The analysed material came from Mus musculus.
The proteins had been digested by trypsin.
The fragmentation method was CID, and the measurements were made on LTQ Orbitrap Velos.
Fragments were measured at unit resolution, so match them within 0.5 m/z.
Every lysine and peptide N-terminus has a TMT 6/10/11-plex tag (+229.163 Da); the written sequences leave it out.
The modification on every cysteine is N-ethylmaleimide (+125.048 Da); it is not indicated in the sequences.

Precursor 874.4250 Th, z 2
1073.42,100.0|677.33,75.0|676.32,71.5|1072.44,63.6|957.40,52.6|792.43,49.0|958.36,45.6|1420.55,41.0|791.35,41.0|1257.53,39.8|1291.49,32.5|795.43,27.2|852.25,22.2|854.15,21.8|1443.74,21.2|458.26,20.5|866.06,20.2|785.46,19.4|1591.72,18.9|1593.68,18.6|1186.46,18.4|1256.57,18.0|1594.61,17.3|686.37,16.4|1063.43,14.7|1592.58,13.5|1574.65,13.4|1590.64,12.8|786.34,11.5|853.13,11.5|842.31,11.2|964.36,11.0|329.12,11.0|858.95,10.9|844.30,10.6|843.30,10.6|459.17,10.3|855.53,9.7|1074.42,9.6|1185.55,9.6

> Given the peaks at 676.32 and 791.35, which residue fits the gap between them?
Between the peaks lies a gap of 115.03, matching aspartate (D), for which the residue mass is 115.03.

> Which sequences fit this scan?
VECVGDDIAWMR (99%)

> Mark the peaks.
676.32 [y5], 791.35 [y6], 329.12 [b1], 458.26 [b2], 686.37 [b3], 785.46 [b4], 842.31 [b5], 957.40 [b6], 1072.44 [b7], 1185.55 [b8], 1256.57 [b9], 786.34 [b4 iso1]

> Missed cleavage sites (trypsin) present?
None.